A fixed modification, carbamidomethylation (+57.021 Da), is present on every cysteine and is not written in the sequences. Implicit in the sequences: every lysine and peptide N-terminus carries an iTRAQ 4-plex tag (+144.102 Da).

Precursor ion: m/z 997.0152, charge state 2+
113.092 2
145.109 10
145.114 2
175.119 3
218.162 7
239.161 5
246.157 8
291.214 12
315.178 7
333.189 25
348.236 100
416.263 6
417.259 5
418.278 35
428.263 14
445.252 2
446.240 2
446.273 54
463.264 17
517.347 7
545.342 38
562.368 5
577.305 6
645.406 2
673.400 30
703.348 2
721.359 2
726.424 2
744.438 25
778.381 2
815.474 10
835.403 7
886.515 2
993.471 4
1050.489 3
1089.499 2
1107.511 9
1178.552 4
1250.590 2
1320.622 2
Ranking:
1) TSIVQAAAGGGTGGGSNN[Deamidated]GK [99%]
PTMs: deamidation on N18 | Molecular formula: C75[13C]6H137N25[15N]2O31 | Calculated monoisotopic mass: 1992.0116 Da | Share of listed intensity explained: 94% | Bond coverage: 17 of 19 | Protein match: PDZ and LIM domain protein 7 (Pdlim7, Q3TJD7) | Residues: 259-278 | Protein's organism: Mus musculus
What each peak is: 291.214 (y1); 348.236 (y2); 463.264 (y3); 577.305 (y4); 721.359 (y6); 778.381 (y7); 835.403 (y8); 993.471 (y10); 1050.489 (y11); 1107.511 (y12); 1178.552 (y13); 1320.622 (y15); 246.157 (b1); 333.189 (b2); 446.273 (b3); 545.342 (b4); 673.400 (b5); 744.438 (b6); 815.474 (b7); 886.515 (b8); 445.252 (y3-H2O); 446.240 (y3-NH3); 703.348 (y6-H2O); 1089.499 (y12-H2O); 315.178 (b2-H2O); 428.263 (b3-H2O); 726.424 (b6-H2O); 218.162 (a1); 418.278 (a3); 517.347 (a4); 645.406 (a5); 145.109 (whole tag)

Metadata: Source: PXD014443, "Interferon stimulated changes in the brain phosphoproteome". Taxonomy: Mus musculus. The study asks how type I interferon (IFN-α) changes protein phosphorylation in the brain. Primary mouse microglia and astrocytes were treated with IFN-α for 0, 5, 15 and 30 min, and cerebella of transgenic GIFN39 mice with brain-targeted IFN-α production were compared with wild-type mice. Conditions were multiplexed with isobaric labels, and peptides were split into phospho-enriched and non-phosphorylated populations with HILIC fractionation. Experimental condition: material: primary astrocytes; extract: singly phosphorylated peptides; fraction: 2. The protease used was trypsin. The measurements were made on Q Exactive.